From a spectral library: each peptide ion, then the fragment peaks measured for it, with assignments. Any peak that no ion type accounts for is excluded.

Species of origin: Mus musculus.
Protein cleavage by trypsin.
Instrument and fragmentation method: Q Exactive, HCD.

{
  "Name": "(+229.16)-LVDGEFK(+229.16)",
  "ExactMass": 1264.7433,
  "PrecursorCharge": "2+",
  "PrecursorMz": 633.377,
  "mz": [120.081,230.170,315.258,343.253,376.275,414.327,442.321,523.343,557.348,614.369,624.371,652.387,709.406,715.417,743.411,824.433,862.483,890.480,923.500],
  "i": [0.023,1.000,0.237,0.362,0.190,0.049,0.123,0.183,0.390,0.058,0.019,0.025,0.382,0.076,0.143,0.156,0.031,0.050,0.162],
  "ann": ["imm F","cleaved tag","a1","b1","y1","a2","b2","y2","b3","b4","parent-18^2","y3","y4","a5","b5","y5","a6","b6","y6"]
}
Certainty: firm, 99%

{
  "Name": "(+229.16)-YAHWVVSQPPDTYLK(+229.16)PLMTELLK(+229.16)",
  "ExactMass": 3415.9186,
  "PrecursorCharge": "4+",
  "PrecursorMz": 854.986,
  "mz": [101.071,110.071,136.075,159.091,183.149,211.143,213.086,230.169,258.159,286.154,296.123,301.167,310.138,314.133,376.274,393.232,394.207,443.741,464.269,471.347,489.358,493.275,527.785,536.791,573.332,601.327,602.440,731.484,739.768,740.102,759.412,765.986,766.487,787.406,832.531,886.474,947.536,954.583,955.084,963.571,985.542,1060.622,1061.124,1109.148,1109.650,1173.708],
  "i": [0.056,0.088,0.054,1.000,0.038,0.042,0.057,0.516,0.045,0.036,0.036,0.152,0.060,0.039,0.286,0.050,0.607,0.353,0.150,0.034,0.134,0.113,0.102,0.041,0.076,0.700,0.080,0.035,0.052,0.107,0.045,0.052,0.055,0.121,0.061,0.100,0.059,0.056,0.093,0.036,0.046,0.065,0.129,0.094,0.203,0.193],
  "ann": ["imm Q","imm H","imm Y","imm W","internal-PL-28","internal-PL","internal-PD","cleaved tag","internal-WV-28","internal-WV","internal-PDT-18","b3^2","internal-PPD","internal-PDT","y1","b1","b4^2","b5^2","b2","y2-18","y2","b6^2","b7-18^2","b7^2","a3","b3","y3","y4","y15^3","y15^3 M+1","a4","y9^2","y9^2 M+1","b4","y5","b5","internal-PDTYLK(+229.16)","y12^2","y12^2 M+1","y6","b6","y14^2","y14^2 M+1","y15^2","y15^2 M+1","y8"]
}
Certainty: firm, 99%